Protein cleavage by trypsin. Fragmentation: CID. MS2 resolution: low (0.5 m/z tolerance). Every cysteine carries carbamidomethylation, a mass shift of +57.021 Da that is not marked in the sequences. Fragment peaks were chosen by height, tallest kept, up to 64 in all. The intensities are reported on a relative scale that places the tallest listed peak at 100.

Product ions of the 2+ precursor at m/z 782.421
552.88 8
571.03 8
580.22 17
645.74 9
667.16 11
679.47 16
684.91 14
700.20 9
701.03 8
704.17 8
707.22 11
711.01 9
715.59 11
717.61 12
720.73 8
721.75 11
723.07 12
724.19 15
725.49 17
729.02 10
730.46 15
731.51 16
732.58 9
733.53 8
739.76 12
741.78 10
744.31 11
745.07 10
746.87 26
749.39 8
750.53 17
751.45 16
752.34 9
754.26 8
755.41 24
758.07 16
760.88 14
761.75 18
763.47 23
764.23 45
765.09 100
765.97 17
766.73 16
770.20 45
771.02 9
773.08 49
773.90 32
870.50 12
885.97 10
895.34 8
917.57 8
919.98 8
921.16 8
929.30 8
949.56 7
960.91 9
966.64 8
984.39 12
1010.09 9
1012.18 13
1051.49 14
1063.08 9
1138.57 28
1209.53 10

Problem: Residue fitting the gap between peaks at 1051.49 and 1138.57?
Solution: A gap of 87.08 fits serine (S), residue mass 87.03.

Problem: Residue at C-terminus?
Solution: Arginine, i.e. R.

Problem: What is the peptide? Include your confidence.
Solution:
1. GLLAASDGSLVEIYR, probability 99%

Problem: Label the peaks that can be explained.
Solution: precursor-H2O 2+ at 773.08, y10 at 1138.57, y4 at 580.22, y5 at 679.47, y9 at 1051.49, y11 at 1209.53

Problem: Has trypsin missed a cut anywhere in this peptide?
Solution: There are none.

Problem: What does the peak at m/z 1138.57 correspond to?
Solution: The signal at m/z 1138.57 is annotated y10: the last 10 residues (SDGSLVEIYR), charge 1+.

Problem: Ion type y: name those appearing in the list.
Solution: y4, y5, y9, y10 and y11.